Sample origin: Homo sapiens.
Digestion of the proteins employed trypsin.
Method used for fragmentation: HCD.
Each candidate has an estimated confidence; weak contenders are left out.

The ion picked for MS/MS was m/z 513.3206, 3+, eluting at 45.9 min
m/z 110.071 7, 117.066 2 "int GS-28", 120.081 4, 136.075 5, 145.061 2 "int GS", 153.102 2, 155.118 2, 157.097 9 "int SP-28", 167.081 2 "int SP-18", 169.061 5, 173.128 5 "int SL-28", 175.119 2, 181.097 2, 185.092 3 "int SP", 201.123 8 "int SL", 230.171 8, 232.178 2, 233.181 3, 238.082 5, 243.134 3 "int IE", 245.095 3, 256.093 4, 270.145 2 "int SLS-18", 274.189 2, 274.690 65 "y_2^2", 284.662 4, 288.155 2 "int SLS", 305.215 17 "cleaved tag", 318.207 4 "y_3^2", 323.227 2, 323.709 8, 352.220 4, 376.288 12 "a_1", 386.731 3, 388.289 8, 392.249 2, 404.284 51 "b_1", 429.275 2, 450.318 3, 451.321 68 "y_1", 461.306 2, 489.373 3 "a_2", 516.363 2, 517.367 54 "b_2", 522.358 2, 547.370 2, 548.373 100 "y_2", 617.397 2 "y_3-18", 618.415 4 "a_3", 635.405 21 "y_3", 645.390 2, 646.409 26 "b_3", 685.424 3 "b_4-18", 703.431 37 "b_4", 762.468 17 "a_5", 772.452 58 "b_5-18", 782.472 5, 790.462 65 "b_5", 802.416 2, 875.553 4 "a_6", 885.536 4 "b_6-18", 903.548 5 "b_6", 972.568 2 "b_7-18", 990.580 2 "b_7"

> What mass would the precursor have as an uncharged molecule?
Using (m/z − 1.00728) × 3, the mass is 1536.940 Da.

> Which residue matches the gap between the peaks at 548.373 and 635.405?
The spacing comes out at 87.032. That corresponds to serine (S), residue mass 87.032.

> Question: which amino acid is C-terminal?
Lysine (K).

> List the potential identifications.
1) (tmtpro)-VIEGSLSPK(tmtpro)	very strong, 99%